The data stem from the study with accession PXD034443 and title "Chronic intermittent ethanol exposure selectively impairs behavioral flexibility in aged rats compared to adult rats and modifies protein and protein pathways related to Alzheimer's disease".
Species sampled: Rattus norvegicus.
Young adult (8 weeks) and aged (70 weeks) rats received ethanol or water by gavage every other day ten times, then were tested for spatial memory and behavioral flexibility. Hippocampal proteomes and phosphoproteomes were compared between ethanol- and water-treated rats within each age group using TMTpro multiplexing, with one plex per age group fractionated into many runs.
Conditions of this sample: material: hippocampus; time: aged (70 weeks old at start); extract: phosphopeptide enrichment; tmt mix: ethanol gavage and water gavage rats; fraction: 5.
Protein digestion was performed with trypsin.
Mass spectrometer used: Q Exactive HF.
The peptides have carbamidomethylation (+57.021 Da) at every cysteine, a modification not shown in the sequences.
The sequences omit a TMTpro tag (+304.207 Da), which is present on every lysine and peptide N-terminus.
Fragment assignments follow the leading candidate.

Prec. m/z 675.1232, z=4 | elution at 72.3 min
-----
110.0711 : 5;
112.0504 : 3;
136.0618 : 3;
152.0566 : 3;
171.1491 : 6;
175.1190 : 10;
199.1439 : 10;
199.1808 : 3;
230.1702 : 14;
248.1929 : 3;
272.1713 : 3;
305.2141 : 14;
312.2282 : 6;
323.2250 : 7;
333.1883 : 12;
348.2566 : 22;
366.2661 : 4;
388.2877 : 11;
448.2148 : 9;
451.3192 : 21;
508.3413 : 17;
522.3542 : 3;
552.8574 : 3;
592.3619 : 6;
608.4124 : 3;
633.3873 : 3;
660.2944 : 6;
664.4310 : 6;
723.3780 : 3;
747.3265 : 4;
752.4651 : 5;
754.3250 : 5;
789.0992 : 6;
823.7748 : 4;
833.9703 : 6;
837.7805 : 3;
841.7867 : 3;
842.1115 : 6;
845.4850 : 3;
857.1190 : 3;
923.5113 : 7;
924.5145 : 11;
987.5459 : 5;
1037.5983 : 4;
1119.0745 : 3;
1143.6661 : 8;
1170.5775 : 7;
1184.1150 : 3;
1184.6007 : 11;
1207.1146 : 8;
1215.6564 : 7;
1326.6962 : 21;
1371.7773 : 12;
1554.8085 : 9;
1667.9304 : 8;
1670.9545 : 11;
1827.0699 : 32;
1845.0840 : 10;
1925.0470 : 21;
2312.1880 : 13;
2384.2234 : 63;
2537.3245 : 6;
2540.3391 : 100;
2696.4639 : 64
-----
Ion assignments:
| m/z | ion |
|---|---|
| 175.12 | y1 +R |
| 333.19 | y3 +AS |
| 448.21 | y4 +D |
| 660.29 | y6 +PD |
| 747.33 | y7 +S |
| 1326.70 | y9 +FK |
| 1554.81 | y11 +LD |
| 1143.67 | b5 |
| 1371.78 | b7 +LD |
| 789.10 | b13³⁺ |
| 841.79 | b15³⁺ +AS |
| 348.26 | a1 |
| 305.21 | intact tag |
Sequence: AGKYDLDFKSPDDASR (90%)
PTMs: only the fixed ones; Formula: C101[13C]21H192N24[15N]6O37; Calculated monoisotopic mass: 2696.4591 Da; Precursor mass error: +1.7 ppm; Share of listed intensity explained: 19%; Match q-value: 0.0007